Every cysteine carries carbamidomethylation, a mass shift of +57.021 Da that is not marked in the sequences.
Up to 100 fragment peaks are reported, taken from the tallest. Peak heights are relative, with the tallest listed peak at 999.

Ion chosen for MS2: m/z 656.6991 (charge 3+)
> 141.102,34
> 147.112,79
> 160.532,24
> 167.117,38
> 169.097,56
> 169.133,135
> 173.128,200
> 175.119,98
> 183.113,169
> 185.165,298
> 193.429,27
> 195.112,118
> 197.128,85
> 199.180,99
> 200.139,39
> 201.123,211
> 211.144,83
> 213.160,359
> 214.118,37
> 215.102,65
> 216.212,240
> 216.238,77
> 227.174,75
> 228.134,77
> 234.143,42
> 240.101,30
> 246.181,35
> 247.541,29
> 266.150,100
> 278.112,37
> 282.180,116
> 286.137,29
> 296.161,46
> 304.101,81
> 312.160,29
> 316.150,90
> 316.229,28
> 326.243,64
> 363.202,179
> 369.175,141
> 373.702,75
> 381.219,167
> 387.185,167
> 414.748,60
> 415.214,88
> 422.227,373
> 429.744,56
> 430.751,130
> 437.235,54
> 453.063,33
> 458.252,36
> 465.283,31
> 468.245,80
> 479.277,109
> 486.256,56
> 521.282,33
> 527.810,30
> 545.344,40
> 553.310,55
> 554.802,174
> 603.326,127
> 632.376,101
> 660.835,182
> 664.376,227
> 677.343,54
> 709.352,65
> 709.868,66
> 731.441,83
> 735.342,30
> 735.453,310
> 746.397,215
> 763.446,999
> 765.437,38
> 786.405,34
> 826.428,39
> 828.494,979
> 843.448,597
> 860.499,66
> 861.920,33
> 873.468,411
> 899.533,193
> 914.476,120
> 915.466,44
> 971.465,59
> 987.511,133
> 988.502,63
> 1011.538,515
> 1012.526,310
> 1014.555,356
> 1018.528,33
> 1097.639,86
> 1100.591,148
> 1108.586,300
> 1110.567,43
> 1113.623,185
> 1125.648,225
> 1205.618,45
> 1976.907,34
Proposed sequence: VPERAPLPPPAPPQFQAR - almost certain, 99%
Modifications: none; Calculated monoisotopic mass: 1967.0741 Da; Mass error: +0.7 ppm; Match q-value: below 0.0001; Taxon: Bos taurus
Fragment annotation: [(169.13, "a2"), (175.12, "y1"), (197.13, "b2"), (266.15, "internal-PPA"), (282.18, "internal-APL"), (363.20, "internal-PPPA"), (373.70, "y6++"), (422.23, "y7++"), (430.75, "b8++"), (479.28, "b9++"), (521.28, "y4"), (527.81, "b10++"), (553.31, "b5"), (554.80, "y10++"), (603.33, "y11++"), (664.38, "internal-PERAPL"), (735.45, "a7"), (746.40, "y6"), (763.45, "b7"), (826.43, "y7-NH3"), (843.45, "y7"), (860.50, "b8"), (914.48, "y8"), (1011.54, "y9"), (1097.64, "a11"), (1108.59, "y10"), (1125.65, "b11")]

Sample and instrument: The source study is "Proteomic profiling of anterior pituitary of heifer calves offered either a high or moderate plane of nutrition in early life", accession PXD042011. This sample is of Bos taurus origin. The peptides result from digestion with trypsin. Instrument = Q Exactive HF; fragmentation = HCD.